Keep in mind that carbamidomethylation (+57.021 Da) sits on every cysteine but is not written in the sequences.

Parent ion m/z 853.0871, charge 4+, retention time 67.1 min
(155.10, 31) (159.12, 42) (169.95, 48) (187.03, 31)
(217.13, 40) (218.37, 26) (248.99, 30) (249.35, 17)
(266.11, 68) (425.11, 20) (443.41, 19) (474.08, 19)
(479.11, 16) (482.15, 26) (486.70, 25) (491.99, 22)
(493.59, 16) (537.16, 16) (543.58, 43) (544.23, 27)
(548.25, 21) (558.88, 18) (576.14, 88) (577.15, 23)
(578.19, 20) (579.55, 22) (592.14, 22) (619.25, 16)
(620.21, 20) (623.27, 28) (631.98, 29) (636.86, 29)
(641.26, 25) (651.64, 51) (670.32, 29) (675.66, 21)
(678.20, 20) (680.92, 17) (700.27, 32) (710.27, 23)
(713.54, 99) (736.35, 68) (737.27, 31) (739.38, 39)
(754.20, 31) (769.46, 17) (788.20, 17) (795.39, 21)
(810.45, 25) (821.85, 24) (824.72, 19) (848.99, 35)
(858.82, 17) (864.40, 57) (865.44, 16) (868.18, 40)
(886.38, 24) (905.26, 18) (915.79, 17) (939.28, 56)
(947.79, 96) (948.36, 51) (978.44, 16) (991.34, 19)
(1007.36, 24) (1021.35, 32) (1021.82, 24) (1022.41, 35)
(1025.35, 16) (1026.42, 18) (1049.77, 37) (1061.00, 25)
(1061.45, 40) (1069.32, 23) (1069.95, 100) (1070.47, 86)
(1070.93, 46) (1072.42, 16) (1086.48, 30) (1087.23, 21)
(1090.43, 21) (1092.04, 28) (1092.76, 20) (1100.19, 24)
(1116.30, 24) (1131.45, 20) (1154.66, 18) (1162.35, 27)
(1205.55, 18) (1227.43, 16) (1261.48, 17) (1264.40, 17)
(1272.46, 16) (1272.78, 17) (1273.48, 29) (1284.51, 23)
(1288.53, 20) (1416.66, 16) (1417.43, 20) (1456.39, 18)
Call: HQSQCKDSDWPFCSDDDWNHKCPSGCR [0.99]
Molecular formula: C139H197N45O49S4
Calculated monoisotopic mass: 3408.3190 Da
Intensity explained: 31%
Precursor neutral mass: 3408.319 Da
Annotated peaks: 159.12 -> immonium W, 266.11 -> b2, 479.11 -> y4, 576.14 -> y5, 577.15 -> y5 13C, 623.27 -> b5-H2O, 636.86 -> b10++, 641.26 -> b5, 713.54 -> y17+++, 736.35 -> y6, 737.27 -> y6 13C, 769.46 -> b6, 864.40 -> y7, 865.44 -> y7 13C, 947.79 -> y15++, 1021.35 -> y16++, 1069.32 -> y17++ or b9-NH3, 1086.48 -> b9, 1162.35 -> y18++, 1272.46 -> b10, 1273.48 -> b20++, 1284.51 -> y10-NH3, 1416.66 -> y11, 1417.43 -> b22++

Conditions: Sample source (organism): Mus musculus. Protease for the digest: trypsin. Fragment tolerance: 0.5 m/z.